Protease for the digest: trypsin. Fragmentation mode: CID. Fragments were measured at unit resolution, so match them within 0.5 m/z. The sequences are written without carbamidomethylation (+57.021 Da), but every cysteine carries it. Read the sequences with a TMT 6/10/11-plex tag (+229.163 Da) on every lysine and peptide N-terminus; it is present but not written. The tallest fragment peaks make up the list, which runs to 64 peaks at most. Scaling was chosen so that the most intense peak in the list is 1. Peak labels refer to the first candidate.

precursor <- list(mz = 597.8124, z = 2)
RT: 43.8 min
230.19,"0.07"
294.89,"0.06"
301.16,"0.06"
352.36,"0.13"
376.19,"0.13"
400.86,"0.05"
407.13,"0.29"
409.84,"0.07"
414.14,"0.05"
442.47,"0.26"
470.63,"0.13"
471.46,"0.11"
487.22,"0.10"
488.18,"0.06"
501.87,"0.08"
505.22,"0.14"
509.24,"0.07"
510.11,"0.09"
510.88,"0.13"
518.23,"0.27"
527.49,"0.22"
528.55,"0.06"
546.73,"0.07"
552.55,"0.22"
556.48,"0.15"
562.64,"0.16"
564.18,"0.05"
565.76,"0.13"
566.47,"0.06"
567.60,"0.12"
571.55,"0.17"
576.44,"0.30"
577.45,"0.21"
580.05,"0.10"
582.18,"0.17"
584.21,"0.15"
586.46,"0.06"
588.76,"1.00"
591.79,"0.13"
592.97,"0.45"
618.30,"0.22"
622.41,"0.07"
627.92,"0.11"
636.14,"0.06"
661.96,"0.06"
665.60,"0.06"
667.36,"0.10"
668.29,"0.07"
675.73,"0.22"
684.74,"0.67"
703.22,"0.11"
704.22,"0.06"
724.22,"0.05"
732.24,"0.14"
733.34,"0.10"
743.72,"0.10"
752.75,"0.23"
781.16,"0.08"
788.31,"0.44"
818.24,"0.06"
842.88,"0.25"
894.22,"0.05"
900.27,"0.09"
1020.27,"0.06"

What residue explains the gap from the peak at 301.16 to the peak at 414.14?
A difference of 112.98 is observed; it matches leucine or isoleucine (L/I), residue mass 113.08.

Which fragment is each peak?
y3 = 407.13, y5 = 592.97, y6 = 724.22, y7 = 781.16, y8 = 894.22, b1 = 301.16, b2 = 414.14, b6 = 788.31, b8 = 1020.27, y4-NH3 = 505.22, b4-H2O = 584.21, prec-H2O²⁺ = 588.76

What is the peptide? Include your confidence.
1. AIGMADMTR [almost certain, 99%]

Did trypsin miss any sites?
No, none.